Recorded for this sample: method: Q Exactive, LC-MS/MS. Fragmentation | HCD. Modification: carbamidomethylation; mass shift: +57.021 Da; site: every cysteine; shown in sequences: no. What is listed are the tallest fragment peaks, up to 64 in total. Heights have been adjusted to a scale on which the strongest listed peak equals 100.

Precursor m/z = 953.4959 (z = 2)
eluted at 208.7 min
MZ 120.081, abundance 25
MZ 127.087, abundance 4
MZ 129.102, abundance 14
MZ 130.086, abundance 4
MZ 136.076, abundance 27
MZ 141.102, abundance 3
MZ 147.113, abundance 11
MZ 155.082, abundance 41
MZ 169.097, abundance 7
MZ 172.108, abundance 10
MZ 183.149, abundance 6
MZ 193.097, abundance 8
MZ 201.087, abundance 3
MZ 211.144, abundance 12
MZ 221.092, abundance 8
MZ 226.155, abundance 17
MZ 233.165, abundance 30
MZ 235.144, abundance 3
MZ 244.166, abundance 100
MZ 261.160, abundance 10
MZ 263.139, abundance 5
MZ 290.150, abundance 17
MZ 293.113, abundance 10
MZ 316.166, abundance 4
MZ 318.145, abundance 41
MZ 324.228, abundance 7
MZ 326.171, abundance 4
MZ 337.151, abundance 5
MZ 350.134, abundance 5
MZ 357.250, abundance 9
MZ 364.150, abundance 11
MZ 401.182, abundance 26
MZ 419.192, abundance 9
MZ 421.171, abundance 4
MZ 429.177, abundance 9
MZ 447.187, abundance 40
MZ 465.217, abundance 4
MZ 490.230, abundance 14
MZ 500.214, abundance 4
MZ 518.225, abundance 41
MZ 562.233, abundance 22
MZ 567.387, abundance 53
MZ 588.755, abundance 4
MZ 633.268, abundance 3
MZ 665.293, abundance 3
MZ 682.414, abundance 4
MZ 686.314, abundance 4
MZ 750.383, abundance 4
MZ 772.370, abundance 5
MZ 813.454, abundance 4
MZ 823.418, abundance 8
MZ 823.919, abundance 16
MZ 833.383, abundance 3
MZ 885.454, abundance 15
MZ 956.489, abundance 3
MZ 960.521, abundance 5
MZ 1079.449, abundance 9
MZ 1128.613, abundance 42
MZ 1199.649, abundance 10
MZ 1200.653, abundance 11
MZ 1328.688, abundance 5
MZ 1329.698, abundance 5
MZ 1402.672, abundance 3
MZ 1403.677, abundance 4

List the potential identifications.
FLPGYEAPAFMDPLLPK
Est. probability: 0.99

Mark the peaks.
y_1 at 147.113, y_2 at 244.166, y_3 at 357.250, y_5 at 567.387, y_6 at 682.414, y_7 at 813.454, y_8 at 960.521, y_10 at 1128.613, y_11 at 1199.649, y_12 at 1328.688, y_15++ at 823.418, b_2 at 261.160, y_1-H2O at 129.102, y_1-NH3 at 130.086, y_2-H2O at 226.155, a_2 at 233.165, int. PG-CO at 127.087, int. AP-CO at 141.102, int. PG at 155.082, int. AP at 169.097, int. LP-CO at 183.149, int. GY-CO at 193.097, int. EA at 201.087, int. LP at 211.144, int. GY at 221.092, int. YE at 293.113, int. PAF at 316.166, int. PGY at 318.145, int. PLL at 324.228, int. DPL at 326.171, int. GYE at 350.134, int. YEA at 364.150, int. GYEA at 421.171, int. PGYE at 447.187, int. PGYEA at 518.225, int. PAFMD at 562.233, immonium F at 120.081, immonium Y at 136.076, y_11 iso1 at 1200.653, y_12 iso1 at 1329.698

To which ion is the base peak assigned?
What appears at m/z 244.166 is y_2, namely the last 2 residues (PK), charge 1+.

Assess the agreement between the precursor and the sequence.
The calculated m/z is 953.4946, so the error is +1.4 ppm.

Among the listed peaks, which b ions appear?
b2.

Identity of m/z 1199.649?
The signal at m/z 1199.649 corresponds to y_11, namely the last 11 residues (APAFMDPLLPK), charge 1+.